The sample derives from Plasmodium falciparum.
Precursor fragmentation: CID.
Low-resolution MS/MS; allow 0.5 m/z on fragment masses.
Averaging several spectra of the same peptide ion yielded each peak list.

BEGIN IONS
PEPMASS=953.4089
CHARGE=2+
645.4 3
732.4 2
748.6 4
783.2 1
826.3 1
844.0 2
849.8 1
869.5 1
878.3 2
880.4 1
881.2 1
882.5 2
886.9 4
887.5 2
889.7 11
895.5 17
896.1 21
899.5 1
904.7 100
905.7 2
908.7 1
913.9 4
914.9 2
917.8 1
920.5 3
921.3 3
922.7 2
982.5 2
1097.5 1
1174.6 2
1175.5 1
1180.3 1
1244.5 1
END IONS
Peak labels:
- b6-NH3, 645.4
Rank 1: TTQDTDFDLHGMMEHK
Posterior probability: 90%
Competing matches: nothing close
Modifications: none; Molecular formula: C79H120N22O29S2; Monoisotopic mass: 1904.8033 Da; Backbone bonds with an ion: 0 of 15; Protein match: Cytoadherence-linked asexual protein 3.1 (CLAG3.1, O77310); Protein positions: 381-396; Protein's organism: Plasmodium falciparum; Order taken from the database: T1-K16